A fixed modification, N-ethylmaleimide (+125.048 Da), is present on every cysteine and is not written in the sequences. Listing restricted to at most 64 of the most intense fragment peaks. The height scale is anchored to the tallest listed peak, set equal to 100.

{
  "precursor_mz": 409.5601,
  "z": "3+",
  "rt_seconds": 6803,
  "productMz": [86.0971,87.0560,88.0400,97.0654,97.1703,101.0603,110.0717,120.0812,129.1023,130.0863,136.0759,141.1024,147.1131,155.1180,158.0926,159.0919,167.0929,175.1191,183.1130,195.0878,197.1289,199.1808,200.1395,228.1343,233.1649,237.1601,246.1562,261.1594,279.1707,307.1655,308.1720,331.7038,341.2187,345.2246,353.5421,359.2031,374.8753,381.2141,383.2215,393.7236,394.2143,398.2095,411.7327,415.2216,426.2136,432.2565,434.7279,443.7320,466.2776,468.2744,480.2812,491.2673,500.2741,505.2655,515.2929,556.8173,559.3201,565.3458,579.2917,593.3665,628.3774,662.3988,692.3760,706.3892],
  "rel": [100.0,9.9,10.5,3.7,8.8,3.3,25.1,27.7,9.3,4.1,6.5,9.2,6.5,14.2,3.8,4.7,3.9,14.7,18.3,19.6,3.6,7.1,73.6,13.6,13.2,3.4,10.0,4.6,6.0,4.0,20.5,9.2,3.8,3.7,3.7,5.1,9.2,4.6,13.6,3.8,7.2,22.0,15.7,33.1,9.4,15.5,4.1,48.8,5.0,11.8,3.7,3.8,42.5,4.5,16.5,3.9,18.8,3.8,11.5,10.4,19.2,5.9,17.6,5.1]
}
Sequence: NLLGHLM(+15.99)SVAR
Reliability: near certain
PTMs: oxidation on M7
Elemental formula: C52H91N17O15S
Mass error: -1.3 ppm
Measured neutral mass: 1225.658 Da
Residues the ladder does not order: none
Explained peaks: 86.0971 -> Imm-L/I | 87.0560 -> a1 | 110.0717 -> Imm-H | 158.0926 -> y1-NH3 | 167.0929 -> internal-GH-CO | 175.1191 -> y1 | 195.0878 -> internal-GH | 200.1395 -> a2 | 228.1343 -> b2 | 246.1562 -> y2 | 308.1720 -> internal-LGH | 341.2187 -> b3 | 345.2246 -> y3 | 381.2141 -> b4-NH3 | 383.2215 -> y7-CH4SO++ | 398.2095 -> b7++ | 411.7327 -> y8-CH4SO++ | 415.2216 -> y7++ | 432.2565 -> y4 | 434.7279 -> y8-H2O++ | 443.7320 -> y8++ | 468.2744 -> y9-CH4SO++ | 491.2673 -> b9++ | 500.2741 -> y9++ | 515.2929 -> y5-CH4SO | 556.8173 -> y10++ | 579.2917 -> y5 | 628.3774 -> y6-CH4SO | 692.3760 -> y6

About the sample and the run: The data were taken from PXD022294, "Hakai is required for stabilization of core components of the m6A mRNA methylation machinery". Sampled organism(s): Drosophila melanogaster. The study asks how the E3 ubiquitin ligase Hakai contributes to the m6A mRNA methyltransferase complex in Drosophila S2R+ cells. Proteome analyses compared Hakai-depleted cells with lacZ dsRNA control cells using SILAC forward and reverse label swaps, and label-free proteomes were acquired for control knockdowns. Experimental condition: strain: S2R+; material: cells; genotype: control knockdown (lacZ dsRNA). Digestion protease: trypsin. Precursors were fragmented using HCD; instrument: Q Exactive Plus.